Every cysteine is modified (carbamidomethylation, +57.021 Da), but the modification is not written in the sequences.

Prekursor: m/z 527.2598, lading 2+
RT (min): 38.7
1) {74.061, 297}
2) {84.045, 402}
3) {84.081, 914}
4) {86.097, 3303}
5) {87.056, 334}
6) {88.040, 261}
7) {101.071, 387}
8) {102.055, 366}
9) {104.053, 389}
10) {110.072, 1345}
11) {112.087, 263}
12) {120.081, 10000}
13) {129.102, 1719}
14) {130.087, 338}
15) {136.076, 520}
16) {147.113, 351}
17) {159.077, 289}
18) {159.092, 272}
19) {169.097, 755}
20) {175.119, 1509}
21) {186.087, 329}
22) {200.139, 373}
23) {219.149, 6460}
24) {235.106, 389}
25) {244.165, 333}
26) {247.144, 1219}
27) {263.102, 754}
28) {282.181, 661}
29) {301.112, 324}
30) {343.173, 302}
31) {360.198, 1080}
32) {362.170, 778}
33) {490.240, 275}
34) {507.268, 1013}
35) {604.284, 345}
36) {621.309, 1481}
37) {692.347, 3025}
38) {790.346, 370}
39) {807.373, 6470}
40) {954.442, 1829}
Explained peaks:
y1 +R: 175.119
y3 +GQ: 360.198
y4 +F: 507.268
y5 +N: 621.309
y6 +A: 692.347
y7 +D: 807.373
y8 +F: 954.442
b2 +VF: 247.144
b3 +D: 362.170
y3-NH3: 343.173
y4-NH3: 490.240
y5-NH3: 604.284
y7-NH3: 790.346
a2: 219.149
int(AN): 186.087
int(FD-CO): 235.106
int(FD): 263.102
int(DAN): 301.112
immonium Q-NH3: 84.045
immonium N: 87.056
immonium D: 88.040
immonium Q: 101.071
immonium R-NH3: 112.087
immonium F: 120.081
Peptide call: VFDANFGQR
Reliability: firm, 99%
Modified residues: none
Calculated mass: 1052.5039 Da
Bond coverage: 7 of 8
Protein match: histidine kinase (asgA, Q1D8Y4)
Organism: Myxococcus xanthus

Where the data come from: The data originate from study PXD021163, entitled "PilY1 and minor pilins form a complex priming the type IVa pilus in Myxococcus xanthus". Source species: Myxococcus xanthus DK 1622. Recorded for this sample: strain: DK1622 derivative. Digested with trypsin. The instrument was Q Exactive.